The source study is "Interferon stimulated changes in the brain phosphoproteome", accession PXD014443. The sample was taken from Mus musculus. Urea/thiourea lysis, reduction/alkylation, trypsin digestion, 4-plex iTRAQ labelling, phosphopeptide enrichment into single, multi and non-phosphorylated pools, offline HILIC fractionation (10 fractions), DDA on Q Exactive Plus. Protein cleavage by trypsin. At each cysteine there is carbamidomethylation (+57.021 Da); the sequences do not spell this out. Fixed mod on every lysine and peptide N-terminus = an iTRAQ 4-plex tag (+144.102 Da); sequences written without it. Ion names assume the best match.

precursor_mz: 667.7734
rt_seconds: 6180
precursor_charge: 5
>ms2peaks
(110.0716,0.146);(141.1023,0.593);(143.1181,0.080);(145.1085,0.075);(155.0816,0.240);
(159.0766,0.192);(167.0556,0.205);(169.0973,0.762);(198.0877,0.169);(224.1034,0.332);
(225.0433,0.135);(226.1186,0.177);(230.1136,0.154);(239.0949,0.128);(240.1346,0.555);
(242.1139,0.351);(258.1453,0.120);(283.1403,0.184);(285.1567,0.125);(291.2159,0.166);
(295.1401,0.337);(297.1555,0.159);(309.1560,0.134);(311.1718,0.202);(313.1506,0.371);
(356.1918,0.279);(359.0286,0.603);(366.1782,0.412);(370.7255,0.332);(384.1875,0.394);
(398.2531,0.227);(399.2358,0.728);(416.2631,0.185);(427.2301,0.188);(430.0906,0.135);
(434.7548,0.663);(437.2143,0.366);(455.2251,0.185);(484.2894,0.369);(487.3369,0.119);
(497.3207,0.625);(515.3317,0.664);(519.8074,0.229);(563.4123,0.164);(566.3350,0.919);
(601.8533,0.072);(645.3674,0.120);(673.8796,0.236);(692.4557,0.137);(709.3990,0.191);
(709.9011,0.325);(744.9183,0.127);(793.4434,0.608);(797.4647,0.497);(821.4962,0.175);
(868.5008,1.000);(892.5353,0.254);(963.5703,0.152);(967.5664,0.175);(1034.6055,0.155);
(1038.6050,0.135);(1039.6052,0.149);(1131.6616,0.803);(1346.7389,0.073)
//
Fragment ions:
m/z 868.5008: b9
m/z 566.3350: y8^2
m/z 1131.6616: y8
m/z 169.0973: internal PA
m/z 515.3317: b4
m/z 497.3207: b4-H2O
m/z 793.4434: y14^2
m/z 141.1023: internal PA-CO
m/z 240.1346: internal AAP
m/z 797.4647: b8
m/z 384.1875: internal PGSAA
m/z 313.1506: internal APGS
m/z 242.1139: internal PGS
m/z 224.1034: internal PGS-H2O
m/z 709.9011: y12^2 M+1
m/z 892.5353: y5
m/z 155.0816: internal PG
m/z 673.8796: y11^2
m/z 398.2531: b3-H2O
m/z 311.1718: internal AAPA
m/z 159.0766: internal AS
m/z 709.3990: y12^2
m/z 455.2251: internal PAAGSA
m/z 416.2631: b3
m/z 283.1403: internal PAGG
m/z 226.1186: internal PAG
m/z 967.5664: b10
m/z 821.4962: y4
m/z 291.2159: y1
m/z 563.4123: y2
m/z 297.1555: internal AAPG
m/z 1034.6055: y7
m/z 230.1136: internal SAA
m/z 963.5703: y6
m/z 1039.6052: b11 M+1
m/z 692.4557: y3
m/z 1038.6050: b11
m/z 744.9183: y13^2
m/z 285.1567: internal GGAV
m/z 258.1453: internal ASV
m/z 645.3674: y10^2
m/z 487.3369: a4
m/z 145.1085: tag ion
m/z 601.8533: y9^2
Peptide: LASVPAGGAVAVSAAPGSAAPAAGSAPAAAEEKK (confident)
Modified residues: only the fixed ones | Monoisotopic mass: 3333.8258 Da | Precursor mass error: +1.4 ppm | Cleavages seen: 20 of 33 | Measured neutral mass: 3333.831 Da